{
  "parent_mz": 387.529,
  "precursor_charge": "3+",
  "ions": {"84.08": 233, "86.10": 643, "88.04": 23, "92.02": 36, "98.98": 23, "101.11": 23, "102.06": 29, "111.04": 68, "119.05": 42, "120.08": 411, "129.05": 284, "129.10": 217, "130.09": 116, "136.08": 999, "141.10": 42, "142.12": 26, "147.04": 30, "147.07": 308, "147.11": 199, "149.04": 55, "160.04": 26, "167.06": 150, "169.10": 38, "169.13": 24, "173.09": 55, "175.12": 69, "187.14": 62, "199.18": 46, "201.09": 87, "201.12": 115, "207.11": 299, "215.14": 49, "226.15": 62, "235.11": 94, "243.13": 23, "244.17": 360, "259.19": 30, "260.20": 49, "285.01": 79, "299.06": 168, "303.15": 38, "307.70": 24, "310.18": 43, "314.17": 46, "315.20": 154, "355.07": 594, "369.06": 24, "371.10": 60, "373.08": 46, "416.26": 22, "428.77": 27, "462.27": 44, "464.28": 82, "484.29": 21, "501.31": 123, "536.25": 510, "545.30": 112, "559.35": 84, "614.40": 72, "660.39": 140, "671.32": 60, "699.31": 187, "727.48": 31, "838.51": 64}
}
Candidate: YRTDYFAPK
Reliability: near certain
PTMs: none; Backbone bonds with an ion: 5 of 8; Protein: DUF3298 domain-containing protein (SAMN05444388_101312, A0A1M5G9Z6); Residues: 285-293; Taxon: Flavobacterium johnsoniae; Stretches of unproven order: Y1-D4
Fragment assignments: 136.08 (imm(Y)), 536.25 (b4), 120.08 (imm(F)), 244.17 (y2), 84.08 (imm(K-NH3)), 129.10 (y1-H2O), 147.11 (y1), 699.31 (b5), 315.20 (y3), 130.09 (y1-NH3), 226.15 (y2-H2O), 671.32 (a5), 462.27 (y4), 303.15 (b2-NH3), 88.04 (imm(D)), 101.11 (imm(K))

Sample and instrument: The sample derives from Flavobacterium johnsoniae. The sample: strain: CJ1827 (streptomycin-resistant derivative of ATCC 17061); material: cell lysate; medium: Casitone Yeast Extract (CYE); extract: anti-GFP co-immunoprecipitation after DSSO cross-linking. Peptides were produced with trypsin as the protease. The instrument in this experiment was Q Exactive Plus. Fragment peaks have been charge-reduced to 1+ wherever their charge could be determined.